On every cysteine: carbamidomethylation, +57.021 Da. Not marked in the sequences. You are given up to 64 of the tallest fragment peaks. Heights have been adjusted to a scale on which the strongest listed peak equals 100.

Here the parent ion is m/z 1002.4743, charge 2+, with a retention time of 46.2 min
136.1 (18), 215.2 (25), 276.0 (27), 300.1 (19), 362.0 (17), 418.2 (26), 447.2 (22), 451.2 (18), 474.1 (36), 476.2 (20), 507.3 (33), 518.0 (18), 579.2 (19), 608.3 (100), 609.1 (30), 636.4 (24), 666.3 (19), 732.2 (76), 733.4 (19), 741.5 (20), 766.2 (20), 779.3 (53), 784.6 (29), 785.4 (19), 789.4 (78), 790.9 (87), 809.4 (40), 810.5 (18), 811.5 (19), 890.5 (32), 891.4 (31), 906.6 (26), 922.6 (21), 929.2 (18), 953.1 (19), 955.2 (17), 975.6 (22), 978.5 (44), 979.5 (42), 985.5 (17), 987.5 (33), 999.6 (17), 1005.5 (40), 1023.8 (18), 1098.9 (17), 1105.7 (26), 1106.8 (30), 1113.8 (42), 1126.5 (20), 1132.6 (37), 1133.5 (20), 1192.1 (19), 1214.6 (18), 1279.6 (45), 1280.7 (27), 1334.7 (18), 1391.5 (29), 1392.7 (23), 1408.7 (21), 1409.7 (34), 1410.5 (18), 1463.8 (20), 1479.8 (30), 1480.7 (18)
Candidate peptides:
#1 TLFYAEFQNTGPGASTSGR (confident, 99%)
Elemental formula: C88H130N24O30 | Calculated monoisotopic mass: 2002.9385 Da | Error: -2.2 ppm | Intensity explained: 29% | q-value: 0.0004 | Order not fixed by the main ion series: T1-L2, F3-Y4, Q8-N9, P12-A14, S15-R19
Peak identities:
136.1  imm. Y
215.2  b2
507.3  y5
732.2  y8
733.4  y8 M+1
789.4  y9
890.5  y10
987.5  y11-NH3
1132.6  y12
1133.5  y12 M+1
1279.6  y13
1280.7  y13 M+1
1408.7  y14
1409.7  b13-NH3
1410.5  b13-NH3 M+1
1479.8  y15

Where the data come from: The sample derives from Arabidopsis thaliana. Recorded for this sample: treatment: CLE45 peptide; material: roots; dose: 20 nM; time: 3 h treatment; extract: anti-GFP immunoprecipitate, gel lane 15-250 kDa. enzyme=trypsin. Measured on Orbitrap Fusion. Fragment masses are of low resolution, good to about 0.5 m/z.